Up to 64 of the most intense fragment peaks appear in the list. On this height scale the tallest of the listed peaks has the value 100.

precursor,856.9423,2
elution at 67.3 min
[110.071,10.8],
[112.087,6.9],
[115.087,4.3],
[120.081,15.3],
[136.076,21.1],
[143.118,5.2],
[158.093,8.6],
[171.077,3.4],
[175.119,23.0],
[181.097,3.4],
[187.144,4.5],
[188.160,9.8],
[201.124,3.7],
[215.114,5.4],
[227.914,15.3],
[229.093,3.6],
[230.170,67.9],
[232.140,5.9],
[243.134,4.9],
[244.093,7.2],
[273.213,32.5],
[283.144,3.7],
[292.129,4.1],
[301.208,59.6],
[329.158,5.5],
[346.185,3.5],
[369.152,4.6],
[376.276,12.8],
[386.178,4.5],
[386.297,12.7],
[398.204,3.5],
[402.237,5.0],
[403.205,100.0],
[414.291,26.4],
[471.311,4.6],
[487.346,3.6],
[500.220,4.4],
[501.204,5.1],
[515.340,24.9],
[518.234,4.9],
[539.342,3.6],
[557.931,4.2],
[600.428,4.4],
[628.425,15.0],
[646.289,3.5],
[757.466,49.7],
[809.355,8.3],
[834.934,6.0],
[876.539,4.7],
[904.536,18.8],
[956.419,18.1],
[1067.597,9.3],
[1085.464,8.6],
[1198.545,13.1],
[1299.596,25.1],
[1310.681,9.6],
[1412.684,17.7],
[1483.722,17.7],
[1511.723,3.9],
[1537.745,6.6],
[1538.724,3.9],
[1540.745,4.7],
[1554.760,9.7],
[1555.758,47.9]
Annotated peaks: 175.119 y1 +R; 232.140 y2 +G; 346.185 y3 +N; 403.205 y4 +G; 518.234 y5 +D; 646.289 y6 +Q; 809.355 y7 +Y; 956.419 y8 +F; 1085.464 y9 +E; 1198.545 y10 +L; 1299.596 y11 +T; 1412.684 y12 +I; 301.208 b1 +[TMT6plex]-A; 414.291 b2 +I; 515.340 b3 +T; 628.425 b4 +L; 757.466 b5 +E; 904.536 b6 +F; 1067.597 b7 +Y; 1310.681 b9 +QD; 158.093 y1-NH3; 215.114 y2-NH3; 329.158 y3-NH3; 386.178 y4-NH3; 500.220 y5-H2O; 501.204 y5-NH3; 273.213 a1; 386.297 a2; 487.346 a3; 600.428 a4; 876.539 a6; 229.093 internal GNG; 243.134 internal LE; 244.093 internal QD; 292.129 internal YQ; 112.087 imm. R-NH3; 120.081 imm. F; 136.076 imm. Y; 230.170 intact tag
Best hit: [TMT6plex]-AITLEFYQDGNGR
Reliability: 99%
Modified residues: a TMT 6/10/11-plex tag on the N-terminus
Formula: C73[13C]4H118N19[15N]O24
Precursor mass error: -1.9 ppm
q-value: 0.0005

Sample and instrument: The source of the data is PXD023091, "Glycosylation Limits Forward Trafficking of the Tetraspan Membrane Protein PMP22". Biological source: Homo sapiens. The study asks how N-glycosylation and ER quality control factors limit plasma membrane trafficking of PMP22 and its Charcot-Marie-Tooth disease variants. Myc-tagged wild type, glycosylation-deficient N41Q and unstable L16P PMP22 were expressed in HEK293 cells and co-immunoprecipitated with anti-myc beads; interacting proteins were quantified by TMT 6-plex against mock (untagged) controls. Sample conditions: strain: HEK293; material: cell lysate; treatment: anti-myc co-immunoprecipitation (PMP22 bait); extract: anti-myc immunoprecipitate; method: TMT 6-plex, MudPIT LC-MS/MS. Proteolysis was carried out with trypsin. Which fragmentation method? HCD.